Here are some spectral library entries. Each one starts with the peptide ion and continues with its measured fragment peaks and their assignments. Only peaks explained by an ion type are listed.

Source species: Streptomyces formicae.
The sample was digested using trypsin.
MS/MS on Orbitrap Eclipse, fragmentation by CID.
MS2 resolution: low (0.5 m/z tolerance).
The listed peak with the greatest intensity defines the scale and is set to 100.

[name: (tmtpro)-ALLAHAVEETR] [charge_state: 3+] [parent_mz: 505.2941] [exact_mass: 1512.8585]
276.14; 64% (y2)
405.16; 10% (y3)
405.74; 100% (b5++)
421.22; 58% (y7++)
432.32; 9% (b6-H2O++)
441.27; 93% (b6++)
456.74; 8% (y8++)
489.32; 19% (b2)
490.75; 31% (b7++)
499.34; 20% (parent-H2O+++)
534.20; 26% (y4)
555.27; 19% (b8++)
602.41; 24% (b3)
619.79; 92% (b9++)
633.28; 72% (y5)
634.23; 16% (y5 isotope)
673.44; 78% (b4)
674.46; 16% (b4 isotope)
704.38; 74% (y6)
705.35; 20% (y6 isotope)
841.42; 13% (y7)
//
Certainty: almost certain, 99%

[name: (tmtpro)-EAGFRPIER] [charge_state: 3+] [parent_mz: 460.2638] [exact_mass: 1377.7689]
175.10; 17% (y1)
258.05; 73% (y4++)
433.26; 19% (b5++)
434.20; 63% (b1)
435.12; 7% (b1 isotope)
473.30; 100% (y8++)
514.33; 22% (y4)
538.33; 10% (b7++)
562.35; 8% (b3)
602.79; 71% (b8++)
//
Certainty: highly likely, 95%

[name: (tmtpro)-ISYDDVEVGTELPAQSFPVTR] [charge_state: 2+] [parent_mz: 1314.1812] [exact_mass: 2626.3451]
418.31; 16% (b1)
783.43; 46% (b4)
784.36; 14% (b4 isotope)
898.44; 71% (b5)
899.42; 33% (b5 isotope)
997.50; 29% (b6)
998.51; 21% (b6 isotope)
1002.50; 100% (y9)
1115.62; 46% (y10)
1116.62; 38% (y10 isotope)
1126.60; 57% (b7)
1127.56; 47% (b7 isotope)
1225.60; 70% (b8)
1226.60; 60% (b8 isotope)
1244.68; 16% (y11)
1245.61; 14% (y11 isotope)
1282.68; 15% (b9)
1283.61; 15% (b9 isotope)
1384.74; 13% (y13-H2O)
1402.69; 76% (y13)
1501.79; 28% (y14)
1512.75; 40% (b11)
1513.66; 39% (b11 isotope)
1625.86; 49% (b12)
1630.84; 22% (y15)
1729.91; 40% (y16)
1844.99; 13% (y17)
//
Certainty: almost certain, 99%

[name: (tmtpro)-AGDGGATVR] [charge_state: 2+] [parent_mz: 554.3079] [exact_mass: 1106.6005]
175.09; 10% (y1)
376.26; 16% (b1)
545.35; 100% (parent-H2O++)
548.36; 76% (b3)
560.34; 80% (y6)
732.33; 23% (y8)
834.40; 9% (b7)
933.50; 30% (b8)
//
Certainty: almost certain, 98%

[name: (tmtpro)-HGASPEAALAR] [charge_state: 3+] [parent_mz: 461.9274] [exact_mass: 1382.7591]
285.69; 53% (b3++)
329.18; 37% (b4++)
364.14; 67% (y7++)
377.69; 18% (b5++)
407.71; 17% (y8++)
442.28; 100% (b1 or b6++)
455.93; 81% (parent-H2O+++)
570.30; 16% (b3)
613.37; 32% (y6-NH3)
657.38; 28% (b4)
727.41; 35% (y7)
814.43; 31% (y8)
//
Certainty: highly likely, 85%
Lower-ranked matches: (tmtpro)-HQNSIPEVR [less likely, 10%]